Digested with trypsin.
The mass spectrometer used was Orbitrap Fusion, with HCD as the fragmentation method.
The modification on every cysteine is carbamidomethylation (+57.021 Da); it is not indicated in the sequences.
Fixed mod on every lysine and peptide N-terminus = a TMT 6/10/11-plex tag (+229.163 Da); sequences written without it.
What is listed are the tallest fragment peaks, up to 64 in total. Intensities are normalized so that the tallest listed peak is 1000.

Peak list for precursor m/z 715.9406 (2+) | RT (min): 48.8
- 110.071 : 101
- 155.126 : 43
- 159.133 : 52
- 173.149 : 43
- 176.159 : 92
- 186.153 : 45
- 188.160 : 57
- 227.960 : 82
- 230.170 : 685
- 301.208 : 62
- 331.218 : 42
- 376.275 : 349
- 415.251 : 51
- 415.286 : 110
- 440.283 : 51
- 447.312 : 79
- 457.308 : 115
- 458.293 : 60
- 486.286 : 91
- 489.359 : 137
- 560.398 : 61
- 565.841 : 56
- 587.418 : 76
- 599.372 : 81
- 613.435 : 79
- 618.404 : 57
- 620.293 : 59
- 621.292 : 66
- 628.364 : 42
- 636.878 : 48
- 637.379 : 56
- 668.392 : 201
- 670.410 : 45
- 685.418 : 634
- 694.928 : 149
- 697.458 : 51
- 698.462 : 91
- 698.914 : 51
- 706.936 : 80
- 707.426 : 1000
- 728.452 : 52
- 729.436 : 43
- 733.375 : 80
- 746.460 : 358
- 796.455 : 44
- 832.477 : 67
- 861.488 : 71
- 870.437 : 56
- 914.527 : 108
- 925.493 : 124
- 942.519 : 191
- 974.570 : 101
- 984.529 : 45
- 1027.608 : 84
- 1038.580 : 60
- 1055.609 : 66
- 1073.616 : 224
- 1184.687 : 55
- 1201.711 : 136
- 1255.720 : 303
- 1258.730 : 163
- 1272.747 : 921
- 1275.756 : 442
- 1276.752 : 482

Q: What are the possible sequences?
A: ARLDQELK
ID confidence: 99%

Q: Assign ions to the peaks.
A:
ion	m/z
whole tag	230.170
b1	301.208
y1	376.275
b2-NH3	440.283
b2	457.308
y2	489.359
y7++	565.841
y3	618.404
b4-NH3	668.392
b4	685.418
precursor-H2O++	706.936
precursor-NH3++	707.426
y4-H2O	728.452
y4-NH3	729.436
y4	746.460
b5-NH3	796.455
y5	861.488
a6	914.527
b6-NH3	925.493
b6	942.519
y6	974.570
a7	1027.608
b7-NH3	1038.580
b7	1055.609

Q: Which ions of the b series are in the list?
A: b1, b2, b4, b6 and b7.

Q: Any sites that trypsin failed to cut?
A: Count: 1. Location: after R2.

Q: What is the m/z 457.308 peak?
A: Ion: b2. m/z: 457.308. Corresponds to the first 2 residues (AR), charge 1+.

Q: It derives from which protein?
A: Small ribosomal subunit protein uS4 (RpS9, P55935), residues 24 to 31.